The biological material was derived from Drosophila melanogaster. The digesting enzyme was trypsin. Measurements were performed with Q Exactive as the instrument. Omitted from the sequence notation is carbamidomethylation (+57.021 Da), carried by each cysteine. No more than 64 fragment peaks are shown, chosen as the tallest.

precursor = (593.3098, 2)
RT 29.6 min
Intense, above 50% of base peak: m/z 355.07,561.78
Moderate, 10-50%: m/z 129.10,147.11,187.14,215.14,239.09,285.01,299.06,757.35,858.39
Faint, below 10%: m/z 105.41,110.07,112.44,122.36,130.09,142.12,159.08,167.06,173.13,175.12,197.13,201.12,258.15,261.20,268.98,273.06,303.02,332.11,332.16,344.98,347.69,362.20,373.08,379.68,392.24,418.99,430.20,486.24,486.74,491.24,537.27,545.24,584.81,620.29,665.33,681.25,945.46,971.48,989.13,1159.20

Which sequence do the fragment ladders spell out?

Given a precursor m/z of 593.3098 and a charge of 2+, the neutral mass equals 1184.605 Da.

y series (read from the C-terminus; start 19.018, water plus a proton):
y1 147.11: +128.09 = K
y3 362.20: +215.09 = a gap that may be N + T, or Q + S (this step gives no order)
y4 491.24: +129.04 = E
y5 620.29: +129.05 = E
y6 757.35: +137.06 = H
y7 858.39: +101.04 = T
y8 971.48: +113.09 = L/I
Last y ion to whole peptide (MH+): 214.13 = a gap that may be L/I + T (this step gives no order)

These steps get as far as [gap 214.13]LTHEE[gap 215.09]K, leaving the gaps open. Read L as L or I.

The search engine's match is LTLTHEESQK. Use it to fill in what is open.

Gap 214.13 -> LT (214.132)
Gap 215.09 -> SQ (215.091)
Peptide mass: 1184.604 Da (calculated).

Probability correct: 0.99
Fragment matches: {"110.07": "imm(H)", "129.10": "y1-H2O", "130.09": "y1-NH3", "147.11": "y1", "187.14": "a2", "197.13": "b2-H2O", "215.14": "b2", "258.15": "y2-NH3", "362.20": "y3", "486.24": "y8^2", "491.24": "y4", "620.29": "y5", "757.35": "y6", "858.39": "y7", "971.48": "y8"}